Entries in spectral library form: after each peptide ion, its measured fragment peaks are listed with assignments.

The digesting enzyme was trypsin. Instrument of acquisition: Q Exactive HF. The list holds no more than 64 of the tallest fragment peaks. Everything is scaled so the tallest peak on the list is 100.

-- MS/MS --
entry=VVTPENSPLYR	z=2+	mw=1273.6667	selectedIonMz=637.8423
{120.081, 21}
{126.055, 7}
{127.040, 6}
{127.087, 8}
{129.066, 6}
{129.103, 100}
{130.065, 9}
{130.087, 19}
{136.076, 39} "imm Y"
{141.103, 9}
{143.118, 44}
{144.066, 11}
{147.113, 33}
{155.082, 10}
{156.077, 23}
{158.092, 12} "y1-NH3"
{159.092, 28}
{159.114, 7}
{166.061, 8}
{169.097, 13}
{171.113, 41}
{171.149, 38} "a2"
{175.119, 23} "y1"
{186.125, 9}
{189.087, 12}
{199.072, 12}
{199.108, 16}
{199.144, 20} "b2"
{201.124, 16}
{207.085, 7}
{212.104, 12}
{216.755, 12}
{216.780, 5}
{217.082, 12}
{217.139, 6}
{226.119, 8}
{227.103, 12}
{240.135, 7}
{243.108, 7}
{246.182, 12}
{249.098, 8}
{260.196, 7}
{270.111, 8}
{302.803, 11}
{345.962, 6}
{368.705, 6}
{372.603, 5}
{397.182, 7}
{404.254, 6}
{443.735, 14}
{548.325, 8} "y4"
{589.358, 7}
{635.350, 6} "y5"
{749.390, 18} "y6"
{878.432, 17} "y7"
{975.491, 27} "y8"
{1004.491, 16}
Confidence: 0.99

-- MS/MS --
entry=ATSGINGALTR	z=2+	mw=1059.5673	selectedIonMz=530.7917
{120.081, 22}
{127.087, 12}
{129.102, 54}
{130.065, 7}
{130.087, 7}
{136.076, 20}
{143.083, 5}
{143.118, 15} "int(GI-CO)"
{145.061, 5} "int(SG)"
{145.097, 23} "a2"
{147.114, 12}
{155.082, 21} "b2-H2O"
{156.078, 7}
{158.093, 13} "y1-NH3"
{161.092, 7}
{166.062, 5}
{171.077, 10}
{171.113, 7} "int(GI)"
{173.092, 27} "b2"
{173.129, 10}
{175.119, 46} "y1"
{185.092, 5}
{197.091, 8}
{209.129, 5}
{215.139, 5} "int(LT)"
{216.136, 5}
{217.508, 8}
{226.155, 6}
{228.098, 8}
{230.079, 5}
{240.134, 6} "int(SGI-H2O)"
{242.114, 8} "b3-H2O"
{243.109, 13} "int(NGA)"
{244.166, 6}
{249.125, 6}
{258.145, 6} "int(SGI)"
{259.142, 13} "y2-NH3"
{271.176, 6}
{276.167, 7} "y2"
{281.125, 6}
{288.204, 14}
{299.136, 15} "b4-H2O"
{302.150, 7}
{318.148, 6}
{322.190, 6}
{331.199, 5}
{336.128, 5}
{356.195, 7} "int(INGA)"
{361.199, 8}
{389.252, 11} "y3"
{402.246, 15}
{460.289, 13} "y4"
{516.316, 5}
{517.313, 42} "y5"
{545.271, 7}
{614.323, 31} "y6-NH3"
{631.352, 100} "y6"
{642.319, 6}
{711.381, 24}
{744.434, 15} "y7"
{773.376, 9}
{801.461, 38} "y8"
{871.456, 6} "y9-NH3"
{888.489, 55} "y9"
Confidence: 0.99

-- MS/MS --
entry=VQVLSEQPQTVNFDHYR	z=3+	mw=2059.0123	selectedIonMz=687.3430
{120.081, 32} "imm F"
{129.066, 15}
{129.103, 53}
{130.050, 9}
{130.065, 7}
{136.076, 22} "imm Y"
{147.113, 16}
{155.081, 13}
{155.118, 8}
{156.077, 8}
{159.092, 23}
{173.129, 12} "int(LS-CO)"
{175.119, 17} "y1"
{182.177, 7}
{183.113, 27} "int(LS-H2O)"
{183.150, 9}
{185.165, 22} "int(VL-CO)"
{186.123, 9}
{187.144, 14}
{189.087, 8} "int(SE-CO)"
{194.081, 13}
{197.130, 8}
{199.071, 8} "int(SE-H2O)"
{200.139, 18} "a2"
{201.124, 27} "int(LS)"
{211.108, 33} "b2-NH3"
{213.159, 18} "int(VL)"
{215.140, 15}
{217.081, 19} "int(SE)"
{226.119, 28} "int(QP)"
{228.135, 100} "b2"
{229.117, 7}
{231.098, 10}
{240.098, 16} "int(EQ-H2O)"
{240.135, 9}
{243.133, 8}
{253.086, 7}
{258.109, 9} "int(EQ)"
{271.178, 7}
{299.140, 7}
{301.458, 7}
{302.150, 41}
{302.852, 14}
{309.154, 11} "int(PQT-H2O)"
{312.156, 9}
{315.171, 9}
{327.166, 15} "int(PQT)"
{327.203, 24} "b3"
{338.182, 9} "y2"
{345.141, 10} "int(SEQ)"
{347.191, 10}
{359.171, 17}
{458.228, 10} "int(LSEQ)"
{460.736, 7}
{475.242, 55} "y3"
{590.267, 12} "y4"
{641.499, 7}
{737.334, 9} "y5"
{851.371, 33}
{950.442, 9} "y7"
{951.447, 13}
{1051.496, 25} "y8"
{1259.582, 9} "y10-NH3"
{1276.609, 47} "y10"
Confidence: 0.99

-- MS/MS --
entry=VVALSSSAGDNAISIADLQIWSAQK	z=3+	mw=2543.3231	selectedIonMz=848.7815
{120.081, 25}
{143.496, 18}
{159.092, 31} "imm W"
{171.149, 79} "a2"
{173.128, 43} "int(LS-CO)"
{174.092, 18}
{199.144, 100} "b2"
{201.123, 60} "int(LS)"
{218.490, 18}
{218.512, 27}
{242.150, 29} "int(LQ)"
{270.181, 75} "b3"
{272.159, 22} "int(ALS)"
{275.172, 21} "y2"
{346.208, 35} "y3"
{383.270, 29} "b4"
{433.241, 91} "y4"
{619.318, 55} "y5"
{692.657, 21}
{732.406, 28} "y6"
{803.360, 24}
{1072.514, 18} "b12"
{1088.563, 28} "y9"
{1159.606, 38} "y10"
{1359.711, 22} "y12"
{1800.161, 22}
Confidence: 0.99